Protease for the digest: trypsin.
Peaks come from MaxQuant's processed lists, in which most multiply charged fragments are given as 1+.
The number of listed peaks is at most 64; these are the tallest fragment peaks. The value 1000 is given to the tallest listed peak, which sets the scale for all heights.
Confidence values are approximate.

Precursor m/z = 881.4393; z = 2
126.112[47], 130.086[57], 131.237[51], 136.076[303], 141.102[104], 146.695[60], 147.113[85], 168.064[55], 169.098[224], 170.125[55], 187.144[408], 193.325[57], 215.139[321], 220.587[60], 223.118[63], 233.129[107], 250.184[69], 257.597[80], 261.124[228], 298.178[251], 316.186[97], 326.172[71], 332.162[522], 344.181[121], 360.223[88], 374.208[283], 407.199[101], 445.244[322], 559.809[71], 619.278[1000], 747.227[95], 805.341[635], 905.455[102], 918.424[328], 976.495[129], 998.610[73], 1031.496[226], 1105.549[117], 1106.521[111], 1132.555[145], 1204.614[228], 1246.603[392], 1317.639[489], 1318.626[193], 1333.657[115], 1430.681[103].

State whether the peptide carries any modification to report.
No, there is none to report.

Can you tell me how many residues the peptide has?
Residue count: 16.

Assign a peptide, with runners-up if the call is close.
APYLANTLLGEPDMEK [0.99]

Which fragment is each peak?
ion	m/z
y1+	147.113
y3+	407.199
y5+	619.278
y7+	805.341
y8+	918.424
y10+	1132.555
y11+	1246.603
y12+	1317.639
b2+	169.098
b3+	332.162
b4+	445.244
y1-NH3+	130.086
a2+	141.102
internal TL-CO	187.144
internal TL	215.139
internal PY-CO	233.129
internal PY	261.124
internal PYL	374.208
immonium Y	136.076